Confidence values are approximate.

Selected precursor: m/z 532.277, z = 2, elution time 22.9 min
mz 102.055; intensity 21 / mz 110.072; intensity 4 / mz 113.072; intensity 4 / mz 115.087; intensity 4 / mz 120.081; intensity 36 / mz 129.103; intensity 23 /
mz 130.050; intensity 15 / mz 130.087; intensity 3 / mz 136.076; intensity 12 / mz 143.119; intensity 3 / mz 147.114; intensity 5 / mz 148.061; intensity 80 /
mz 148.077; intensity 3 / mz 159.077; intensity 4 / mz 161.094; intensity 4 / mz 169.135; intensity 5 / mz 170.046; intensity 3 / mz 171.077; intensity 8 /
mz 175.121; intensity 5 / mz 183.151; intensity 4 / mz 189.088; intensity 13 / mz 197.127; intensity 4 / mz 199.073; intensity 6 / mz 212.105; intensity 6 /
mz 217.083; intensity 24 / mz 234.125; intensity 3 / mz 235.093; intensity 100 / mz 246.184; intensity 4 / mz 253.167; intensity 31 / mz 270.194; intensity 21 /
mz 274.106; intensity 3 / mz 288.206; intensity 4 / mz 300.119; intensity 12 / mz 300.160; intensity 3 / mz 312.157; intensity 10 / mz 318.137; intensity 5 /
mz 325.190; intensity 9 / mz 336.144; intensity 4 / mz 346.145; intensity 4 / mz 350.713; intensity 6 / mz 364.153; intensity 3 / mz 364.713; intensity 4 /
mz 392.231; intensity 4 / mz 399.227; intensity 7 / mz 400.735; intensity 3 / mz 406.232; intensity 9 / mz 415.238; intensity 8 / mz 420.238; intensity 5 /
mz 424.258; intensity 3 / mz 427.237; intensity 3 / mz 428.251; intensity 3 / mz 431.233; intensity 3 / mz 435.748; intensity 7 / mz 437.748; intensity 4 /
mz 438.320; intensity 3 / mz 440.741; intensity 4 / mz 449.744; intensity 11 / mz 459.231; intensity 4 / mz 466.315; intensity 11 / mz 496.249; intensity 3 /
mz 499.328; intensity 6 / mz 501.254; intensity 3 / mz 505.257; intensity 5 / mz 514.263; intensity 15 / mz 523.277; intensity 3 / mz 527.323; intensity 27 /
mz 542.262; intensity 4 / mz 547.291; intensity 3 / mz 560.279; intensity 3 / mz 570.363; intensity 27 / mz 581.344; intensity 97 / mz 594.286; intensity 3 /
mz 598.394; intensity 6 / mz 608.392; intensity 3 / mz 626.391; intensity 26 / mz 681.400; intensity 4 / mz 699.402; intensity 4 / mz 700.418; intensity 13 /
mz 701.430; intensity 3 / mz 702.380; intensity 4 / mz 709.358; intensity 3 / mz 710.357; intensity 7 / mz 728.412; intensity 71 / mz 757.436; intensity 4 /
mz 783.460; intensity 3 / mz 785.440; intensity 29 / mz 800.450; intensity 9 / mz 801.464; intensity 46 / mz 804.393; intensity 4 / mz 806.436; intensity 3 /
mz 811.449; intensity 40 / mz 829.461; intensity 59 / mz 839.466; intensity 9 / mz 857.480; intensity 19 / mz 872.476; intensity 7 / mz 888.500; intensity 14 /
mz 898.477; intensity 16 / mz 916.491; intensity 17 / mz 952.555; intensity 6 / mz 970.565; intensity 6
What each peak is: immonium E at 102.055; immonium F at 120.081; y1-H2O at 130.050; y1 at 148.061; int. TS-CO at 161.094; int. TS-H2O at 171.077; int. TS at 189.088; y2-H2O at 217.083; y2 at 235.093; b2-NH3 at 253.167; b2 at 270.194; int. PVD at 312.157; y3 at 336.144; int. DFT-H2O at 346.145; int. DFT at 364.153; b6^2 at 364.713; b7-H2O^2 at 406.232; b7^2 at 415.238; a4 at 438.320; b8-H2O^2 at 449.744; b4 at 466.315; precursor-H2O^2 at 523.277; int. PVDFT at 560.279; b5 at 581.344; a6 at 700.418; b6 at 728.412; a7 at 801.464; b7-H2O at 811.449; b7 at 829.461; a8 at 888.500; b8-H2O at 898.477; b8 at 916.491
First choice: LRPVDFTSE - secure
Mods: none; Elemental formula: C47H74N12O16; Calculated monoisotopic mass: 1062.5346 Da; Explained intensity: 64%; Cleavages seen: 6 of 8; Protein match: Heterodisulfide reductase subunit A (SAMN02745219_00967, A0A1M6DM15); Position in protein: 867-875; Neutral mass: 1062.539 Da; Peptide ends: one end was not made by the enzyme; Stretches of unproven order: L1-R2, P3-V4

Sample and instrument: Material from Desulfofundulus sp. TPOSR was analysed. Protein cleavage by trypsin. MS instrument: Orbitrap Exploris 480 | fragmentation: HCD.